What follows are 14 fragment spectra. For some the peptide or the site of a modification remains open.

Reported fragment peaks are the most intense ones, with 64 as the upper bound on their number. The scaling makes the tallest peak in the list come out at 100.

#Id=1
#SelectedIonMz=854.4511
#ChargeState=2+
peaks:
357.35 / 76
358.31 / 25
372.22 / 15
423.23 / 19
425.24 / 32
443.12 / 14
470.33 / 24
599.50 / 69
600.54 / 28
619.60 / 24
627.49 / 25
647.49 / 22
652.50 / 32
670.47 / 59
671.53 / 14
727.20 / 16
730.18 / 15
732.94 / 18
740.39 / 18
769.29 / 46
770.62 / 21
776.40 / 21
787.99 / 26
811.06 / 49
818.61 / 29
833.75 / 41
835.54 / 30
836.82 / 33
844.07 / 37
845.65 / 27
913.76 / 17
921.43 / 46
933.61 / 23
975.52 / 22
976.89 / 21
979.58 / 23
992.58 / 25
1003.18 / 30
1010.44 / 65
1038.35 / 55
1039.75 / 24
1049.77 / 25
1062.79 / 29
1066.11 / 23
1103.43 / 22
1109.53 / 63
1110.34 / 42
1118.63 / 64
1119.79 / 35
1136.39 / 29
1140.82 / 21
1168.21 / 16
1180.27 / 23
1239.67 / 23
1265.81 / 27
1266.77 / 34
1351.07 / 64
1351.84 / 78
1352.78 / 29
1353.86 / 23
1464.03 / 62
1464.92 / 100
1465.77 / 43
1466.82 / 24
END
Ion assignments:
357.35: y3
358.31: y3 iso1
372.22: b3
425.24: b4-H2O
443.12: b4
470.33: y4
599.50: y5
600.54: y5 iso1
647.49: b6
670.47: y6
671.53: y6 iso1
769.29: y7 or y14 2+
776.40: b7
845.65: prec-H2O 2+
921.43: b8-H2O
1038.35: b9
1109.53: b10
1110.34: b10 iso1
1118.63: y10
1119.79: y10 iso1
1265.81: y11
1351.84: b12
1352.78: b12 iso1
1464.92: b13
1465.77: b13 iso1
Call: [Carbamyl]-QLSAFGEYVAEILPK (confidence 0.90)
Mods: carbamylation on the N-terminus
Share of listed intensity explained: 49%

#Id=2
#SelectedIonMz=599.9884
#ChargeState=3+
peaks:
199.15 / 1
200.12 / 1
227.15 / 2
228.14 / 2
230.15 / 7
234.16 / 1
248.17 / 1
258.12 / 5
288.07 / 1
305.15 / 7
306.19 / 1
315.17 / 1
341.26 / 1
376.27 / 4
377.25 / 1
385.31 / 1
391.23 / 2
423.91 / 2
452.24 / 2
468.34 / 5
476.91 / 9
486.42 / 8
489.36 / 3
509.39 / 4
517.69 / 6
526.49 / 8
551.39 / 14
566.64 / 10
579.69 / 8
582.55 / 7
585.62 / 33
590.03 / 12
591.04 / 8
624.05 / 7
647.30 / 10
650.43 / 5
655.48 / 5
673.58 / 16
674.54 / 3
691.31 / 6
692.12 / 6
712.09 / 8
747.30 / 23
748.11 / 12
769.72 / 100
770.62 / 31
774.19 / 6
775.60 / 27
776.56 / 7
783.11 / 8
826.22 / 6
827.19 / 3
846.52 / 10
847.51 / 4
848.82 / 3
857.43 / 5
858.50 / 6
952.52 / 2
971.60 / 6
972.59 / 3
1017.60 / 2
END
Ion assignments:
305.15: y3
376.27: y4
377.25: y4 iso1
423.91: y8 2+
476.91: b8 2+
489.36: y5
526.49: b9 2+
551.39: b15 3+
650.43: b6
655.48: b11 2+
712.09: b12 2+
747.30: y7
748.11: y7 iso1
783.11: b14 2+
846.52: y8
847.51: y8 iso1
952.52: b8
1017.60: y9
Call: AHSIQIMK[Carbamyl]VEEIAASK (confidence 0.80) or [Carbamyl]-AHSIQIMKVEEIAASK (confidence 0.10)
Localization is not certain.
Protein match: Large ribosomal subunit protein eL20 (RPL18A, Q02543)

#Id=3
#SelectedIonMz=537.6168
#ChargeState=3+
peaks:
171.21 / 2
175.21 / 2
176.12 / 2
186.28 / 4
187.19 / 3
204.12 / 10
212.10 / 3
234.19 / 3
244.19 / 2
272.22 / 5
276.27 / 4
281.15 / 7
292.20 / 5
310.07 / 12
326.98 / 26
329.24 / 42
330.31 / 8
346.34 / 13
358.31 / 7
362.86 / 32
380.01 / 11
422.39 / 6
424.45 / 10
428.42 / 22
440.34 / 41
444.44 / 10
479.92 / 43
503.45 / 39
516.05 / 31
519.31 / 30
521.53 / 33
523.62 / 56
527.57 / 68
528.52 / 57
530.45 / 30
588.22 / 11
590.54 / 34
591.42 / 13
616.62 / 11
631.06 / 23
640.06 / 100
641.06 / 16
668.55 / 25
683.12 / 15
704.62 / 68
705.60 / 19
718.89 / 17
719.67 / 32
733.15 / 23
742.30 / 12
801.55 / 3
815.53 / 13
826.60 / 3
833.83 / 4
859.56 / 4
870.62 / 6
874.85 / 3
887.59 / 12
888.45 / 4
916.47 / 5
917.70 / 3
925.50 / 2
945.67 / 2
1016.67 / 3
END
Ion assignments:
204.12: y2
362.86: b6 2+
380.01: y7 2+
444.44: y8 2+
631.06: b11-H2O 2+ or y6
640.06: b11 2+
704.62: b12 2+
733.15: b13 2+
742.30: y7-NH3
887.59: y8
888.45: y8 iso1
Call: [Carbamyl]-VGRRPDQQLQGEGK (confidence 0.30)

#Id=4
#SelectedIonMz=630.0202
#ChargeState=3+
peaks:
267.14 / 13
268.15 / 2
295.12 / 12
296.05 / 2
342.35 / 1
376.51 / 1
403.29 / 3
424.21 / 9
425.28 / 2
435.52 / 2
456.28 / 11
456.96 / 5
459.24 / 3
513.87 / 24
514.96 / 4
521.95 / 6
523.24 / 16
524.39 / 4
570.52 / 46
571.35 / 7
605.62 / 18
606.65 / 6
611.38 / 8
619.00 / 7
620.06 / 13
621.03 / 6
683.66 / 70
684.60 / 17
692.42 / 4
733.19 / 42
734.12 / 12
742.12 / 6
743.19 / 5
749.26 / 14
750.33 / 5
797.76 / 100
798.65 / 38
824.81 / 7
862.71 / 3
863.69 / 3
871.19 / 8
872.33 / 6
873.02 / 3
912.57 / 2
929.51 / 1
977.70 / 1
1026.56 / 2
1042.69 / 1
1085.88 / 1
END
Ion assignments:
267.14: a2
295.12: b2
424.21: b3
425.28: b3 iso1
456.28: y7 2+ or y11 3+
513.87: y8 2+
523.24: b4
524.39: b4 iso1
570.52: y9 2+
611.38: b10 2+
683.66: y11 2+
733.19: y12 2+
749.26: b6
750.33: b6 iso1
797.76: y13 2+
871.19: y14 2+
1026.56: y8
Call: FFEVILIDPFHK[Carbamyl]AIR (confidence 0.80)

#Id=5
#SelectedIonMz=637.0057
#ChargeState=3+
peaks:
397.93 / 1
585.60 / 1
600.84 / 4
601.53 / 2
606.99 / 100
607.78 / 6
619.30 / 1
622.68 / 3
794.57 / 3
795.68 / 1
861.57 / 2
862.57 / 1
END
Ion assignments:
861.57: b9
862.57: b9 iso1
Call: VGLTNYAAAYC[Carbamidomethyl]T[Dehydrated]GLLLAR (confidence 0.30) or VGLT[Dehydrated]NYAAAYC[Carbamidomethyl]TGLLLAR (confidence 0.05)
Localization is not certain.

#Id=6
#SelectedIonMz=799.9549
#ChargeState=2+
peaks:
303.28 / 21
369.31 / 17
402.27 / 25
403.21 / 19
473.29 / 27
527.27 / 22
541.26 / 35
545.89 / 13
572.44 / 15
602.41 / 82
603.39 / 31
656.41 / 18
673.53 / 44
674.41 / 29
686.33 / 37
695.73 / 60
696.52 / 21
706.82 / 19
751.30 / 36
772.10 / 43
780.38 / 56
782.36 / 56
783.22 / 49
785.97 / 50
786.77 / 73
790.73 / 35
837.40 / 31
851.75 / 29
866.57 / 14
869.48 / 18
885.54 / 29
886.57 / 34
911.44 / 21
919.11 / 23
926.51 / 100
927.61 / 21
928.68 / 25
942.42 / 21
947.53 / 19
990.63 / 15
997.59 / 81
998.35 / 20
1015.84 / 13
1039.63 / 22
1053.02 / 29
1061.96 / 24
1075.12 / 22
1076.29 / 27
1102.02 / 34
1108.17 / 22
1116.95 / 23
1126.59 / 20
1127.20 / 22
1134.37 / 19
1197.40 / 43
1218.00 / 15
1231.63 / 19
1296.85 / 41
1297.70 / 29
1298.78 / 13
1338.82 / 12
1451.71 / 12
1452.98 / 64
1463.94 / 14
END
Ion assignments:
303.28: y3
369.31: b3
402.27: y4
473.29: y5
602.41: y6
603.39: y6 iso1
656.41: y7-NH3
673.53: y7
786.77: y8
790.73: prec-H2O 2+
885.54: y9
926.51: b8
927.61: b8 iso1
997.59: b9
1102.02: y11
1126.59: b10
1296.85: b12
1297.70: b12 iso1
1452.98: b14
Call: [Carbamyl]-VILESEVIAEAVGVK (confidence 0.90)
Mods: carbamylation on the N-terminus
Share of listed intensity explained: 40%

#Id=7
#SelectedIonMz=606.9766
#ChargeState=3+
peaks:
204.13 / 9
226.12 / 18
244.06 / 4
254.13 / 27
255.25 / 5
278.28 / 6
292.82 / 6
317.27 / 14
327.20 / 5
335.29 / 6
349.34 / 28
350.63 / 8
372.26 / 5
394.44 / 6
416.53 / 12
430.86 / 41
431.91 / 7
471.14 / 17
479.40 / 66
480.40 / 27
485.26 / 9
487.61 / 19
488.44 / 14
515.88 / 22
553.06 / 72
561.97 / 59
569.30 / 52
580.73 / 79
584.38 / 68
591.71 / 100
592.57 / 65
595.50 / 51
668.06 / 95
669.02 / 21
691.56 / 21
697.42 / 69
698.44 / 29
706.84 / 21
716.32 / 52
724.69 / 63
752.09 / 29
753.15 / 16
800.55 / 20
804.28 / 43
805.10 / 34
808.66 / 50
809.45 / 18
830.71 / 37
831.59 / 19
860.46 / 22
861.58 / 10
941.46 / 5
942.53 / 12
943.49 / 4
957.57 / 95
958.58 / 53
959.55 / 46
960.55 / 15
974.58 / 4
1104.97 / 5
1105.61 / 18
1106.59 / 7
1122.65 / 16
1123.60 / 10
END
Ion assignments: nothing assigned
Call: unidentified

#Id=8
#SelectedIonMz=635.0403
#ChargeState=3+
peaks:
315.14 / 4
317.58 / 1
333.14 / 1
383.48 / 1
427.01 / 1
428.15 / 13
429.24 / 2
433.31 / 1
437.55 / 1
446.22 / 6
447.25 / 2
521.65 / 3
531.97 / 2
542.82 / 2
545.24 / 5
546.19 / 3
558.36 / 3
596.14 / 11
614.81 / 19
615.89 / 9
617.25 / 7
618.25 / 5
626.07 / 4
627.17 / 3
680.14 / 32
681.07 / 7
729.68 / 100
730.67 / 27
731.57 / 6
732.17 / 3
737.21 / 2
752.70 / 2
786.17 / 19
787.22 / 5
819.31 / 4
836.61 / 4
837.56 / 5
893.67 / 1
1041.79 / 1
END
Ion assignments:
315.14: b3-H2O
333.14: b3
428.15: b4-H2O
429.24: b4-H2O iso1
433.31: y4
446.22: b4
447.25: b4 iso1
545.24: b5
680.14: y12 2+
729.68: y13 2+
786.17: y14 2+
836.61: y15 2+
Call: [Carbamyl]-GMTLVTPLQLLLFASKK (confidence 0.40)

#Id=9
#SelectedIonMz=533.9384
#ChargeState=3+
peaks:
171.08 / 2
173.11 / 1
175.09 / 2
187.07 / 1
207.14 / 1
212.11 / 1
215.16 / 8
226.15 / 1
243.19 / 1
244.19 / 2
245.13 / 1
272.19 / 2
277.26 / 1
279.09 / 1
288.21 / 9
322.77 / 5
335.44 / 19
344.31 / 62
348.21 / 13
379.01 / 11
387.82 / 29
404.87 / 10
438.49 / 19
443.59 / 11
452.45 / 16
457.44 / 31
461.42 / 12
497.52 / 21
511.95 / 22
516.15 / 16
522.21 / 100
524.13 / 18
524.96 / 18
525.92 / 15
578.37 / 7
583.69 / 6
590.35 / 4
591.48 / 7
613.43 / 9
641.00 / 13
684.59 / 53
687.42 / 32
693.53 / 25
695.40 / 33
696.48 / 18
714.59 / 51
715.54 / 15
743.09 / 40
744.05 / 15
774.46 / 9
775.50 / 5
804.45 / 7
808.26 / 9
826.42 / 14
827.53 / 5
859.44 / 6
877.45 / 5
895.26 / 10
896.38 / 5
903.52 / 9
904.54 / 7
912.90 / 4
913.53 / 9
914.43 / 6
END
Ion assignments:
215.16: b2
344.31: y6 2+ or b3-H2O
387.82: y7 2+
404.87: b7-H2O 2+
452.45: y8-H2O 2+
457.44: b8 2+
461.42: y8 2+
511.95: y9 2+
578.37: b5
590.35: y5
613.43: b11 2+
687.42: y6
693.53: y12 2+
774.46: y7
775.50: y7 iso1
826.42: b7
827.53: b7 iso1
913.53: b8
914.43: b8 iso1
Call: LTFDTTFSPNTGK[Carbamyl]K (confidence 0.55) or LTFDTTFSPNTGKK[Carbamyl] (confidence 0.35)
Localization is not certain.

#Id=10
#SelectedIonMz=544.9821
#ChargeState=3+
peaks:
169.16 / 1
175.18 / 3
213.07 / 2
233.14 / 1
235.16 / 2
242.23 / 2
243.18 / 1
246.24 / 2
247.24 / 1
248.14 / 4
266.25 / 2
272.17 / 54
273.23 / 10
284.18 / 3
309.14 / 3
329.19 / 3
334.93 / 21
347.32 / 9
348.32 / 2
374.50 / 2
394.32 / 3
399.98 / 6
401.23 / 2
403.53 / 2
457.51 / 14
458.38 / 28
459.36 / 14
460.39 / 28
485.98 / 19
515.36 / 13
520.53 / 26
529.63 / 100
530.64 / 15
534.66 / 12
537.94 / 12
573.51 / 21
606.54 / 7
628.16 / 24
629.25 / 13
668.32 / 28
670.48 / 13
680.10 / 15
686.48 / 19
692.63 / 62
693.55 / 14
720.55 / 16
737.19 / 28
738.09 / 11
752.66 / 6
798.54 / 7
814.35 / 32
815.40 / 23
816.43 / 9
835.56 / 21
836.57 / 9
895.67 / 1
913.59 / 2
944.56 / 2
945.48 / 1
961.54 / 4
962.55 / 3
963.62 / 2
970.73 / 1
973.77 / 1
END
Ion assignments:
175.18: y1
246.24: y2
329.19: y3-H2O
347.32: y3
399.98: b6 2+
457.51: b7 2+
460.39: y4
573.51: y5
668.32: y11 2+
670.48: b5
720.55: y6
798.54: b6
835.56: y7
836.57: y7 iso1
913.59: b7
Call: [Carbamidomethyl]-KIEEIKDFLLTAR (confidence 0.30) or KIEE[Carbamidomethyl]IKDFLLTAR (confidence 0.20) or KIE[Carbamidomethyl]EIKDFLLTAR (confidence 0.15)
Localization is not certain.

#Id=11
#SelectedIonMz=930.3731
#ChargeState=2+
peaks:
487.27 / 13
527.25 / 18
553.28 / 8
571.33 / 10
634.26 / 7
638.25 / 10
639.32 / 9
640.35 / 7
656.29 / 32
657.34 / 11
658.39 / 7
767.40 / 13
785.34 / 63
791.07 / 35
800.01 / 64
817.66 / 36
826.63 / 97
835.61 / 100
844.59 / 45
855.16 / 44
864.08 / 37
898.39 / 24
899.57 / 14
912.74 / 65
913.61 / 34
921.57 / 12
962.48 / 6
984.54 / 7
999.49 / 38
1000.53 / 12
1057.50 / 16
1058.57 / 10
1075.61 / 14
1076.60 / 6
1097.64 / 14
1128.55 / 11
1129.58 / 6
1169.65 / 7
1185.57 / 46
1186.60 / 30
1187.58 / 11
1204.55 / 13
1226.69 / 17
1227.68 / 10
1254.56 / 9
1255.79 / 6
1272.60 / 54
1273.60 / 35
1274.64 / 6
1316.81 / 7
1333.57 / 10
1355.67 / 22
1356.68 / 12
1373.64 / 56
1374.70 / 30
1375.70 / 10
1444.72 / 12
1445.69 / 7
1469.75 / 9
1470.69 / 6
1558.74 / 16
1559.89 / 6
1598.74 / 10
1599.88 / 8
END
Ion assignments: nothing assigned
Call: no confident match

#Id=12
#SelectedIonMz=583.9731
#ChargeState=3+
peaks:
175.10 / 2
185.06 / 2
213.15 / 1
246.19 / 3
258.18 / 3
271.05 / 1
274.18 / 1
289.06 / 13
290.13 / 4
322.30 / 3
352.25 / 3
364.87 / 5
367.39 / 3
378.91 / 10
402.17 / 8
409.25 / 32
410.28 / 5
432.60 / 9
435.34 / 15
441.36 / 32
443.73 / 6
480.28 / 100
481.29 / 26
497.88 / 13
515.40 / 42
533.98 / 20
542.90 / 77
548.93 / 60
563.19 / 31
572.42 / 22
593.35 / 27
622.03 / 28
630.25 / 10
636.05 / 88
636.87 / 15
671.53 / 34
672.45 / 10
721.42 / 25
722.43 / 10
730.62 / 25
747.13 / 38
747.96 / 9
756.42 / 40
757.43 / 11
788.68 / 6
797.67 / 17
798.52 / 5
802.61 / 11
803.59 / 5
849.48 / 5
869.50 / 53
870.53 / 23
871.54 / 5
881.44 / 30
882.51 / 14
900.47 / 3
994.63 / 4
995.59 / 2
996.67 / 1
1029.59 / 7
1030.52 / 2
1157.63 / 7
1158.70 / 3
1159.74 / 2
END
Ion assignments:
175.10: y1
246.19: y2
258.18: b2
322.30: b5 2+
378.91: b6 2+
409.25: y3
410.28: y3 iso1
435.34: b7 2+
441.36: y7 2+
480.28: y4
481.29: y4 iso1
497.88: y8 2+
515.40: b8 2+
593.35: y5
636.05: b10 2+
671.53: b11 2+
721.42: y6
722.43: y6 iso1
747.13: y12 2+
756.42: b6
757.43: b6 iso1
797.67: y13 2+
869.50: b7
870.53: b7 iso1
881.44: y7
882.51: y7 iso1
994.63: y8
995.59: y8 iso1
1029.59: b8
1030.52: b8 iso1
1157.63: b9
1158.70: b9 iso1
Call: [Carbamidomethyl]-VTNRDIIC[Carbamidomethyl]QIAYAR (confidence 0.85)
Mods: carbamidomethylation on the N-terminus and carbamidomethylation on C8
Share of listed intensity explained: 64%

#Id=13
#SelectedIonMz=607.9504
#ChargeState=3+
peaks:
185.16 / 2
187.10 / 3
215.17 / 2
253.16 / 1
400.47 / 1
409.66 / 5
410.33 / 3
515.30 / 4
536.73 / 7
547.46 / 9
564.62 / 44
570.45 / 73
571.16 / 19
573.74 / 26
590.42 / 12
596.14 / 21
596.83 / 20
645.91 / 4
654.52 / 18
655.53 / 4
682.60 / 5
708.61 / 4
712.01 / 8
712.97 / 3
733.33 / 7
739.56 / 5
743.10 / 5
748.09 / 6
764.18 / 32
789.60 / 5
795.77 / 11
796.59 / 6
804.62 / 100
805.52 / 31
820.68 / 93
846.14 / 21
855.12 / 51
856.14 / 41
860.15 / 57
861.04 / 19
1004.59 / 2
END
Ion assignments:
187.10: a2
215.17: b2
515.30: b5
708.61: b12 2+
795.77: y13-H2O 2+ or y13-NH3 2+
804.62: y13 2+
846.14: b14 2+ or y14-H2O 2+
855.12: y14 2+
1004.59: b9
Call: LTGKDVNFEFPEFQL and a calcium ion in place of two protons (+37.947 Da), position not fixed by the fragments (confidence 0.90)
Protein match: Small ribosomal subunit protein eS7 (RPS7, P62081)

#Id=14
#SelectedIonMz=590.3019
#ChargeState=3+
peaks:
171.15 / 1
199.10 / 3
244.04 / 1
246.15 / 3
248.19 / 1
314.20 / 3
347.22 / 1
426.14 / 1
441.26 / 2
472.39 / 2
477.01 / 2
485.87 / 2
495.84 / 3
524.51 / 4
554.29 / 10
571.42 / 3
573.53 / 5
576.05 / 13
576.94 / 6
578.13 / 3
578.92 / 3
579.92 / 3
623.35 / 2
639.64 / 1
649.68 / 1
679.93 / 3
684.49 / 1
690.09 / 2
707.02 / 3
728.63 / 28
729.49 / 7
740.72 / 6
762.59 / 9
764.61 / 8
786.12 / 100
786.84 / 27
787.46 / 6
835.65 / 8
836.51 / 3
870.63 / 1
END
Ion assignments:
199.10: b2
246.15: y2
314.20: b3
623.35: b10 2+
679.93: y10 2+
728.63: y11 2+
762.59: b12 2+
786.12: y12 2+
835.65: y13 2+
Call: VVDPFSK[Carbamyl]KDWYDVK (confidence 0.60) or VVDPFSKK[Carbamyl]DWYDVK (confidence 0.25)
Localization is not certain.

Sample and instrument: The study covers Homo sapiens and Mus musculus. Enzymatic digestion was performed using trypsin. The fragment scans are low resolution (about ±0.5 m/z).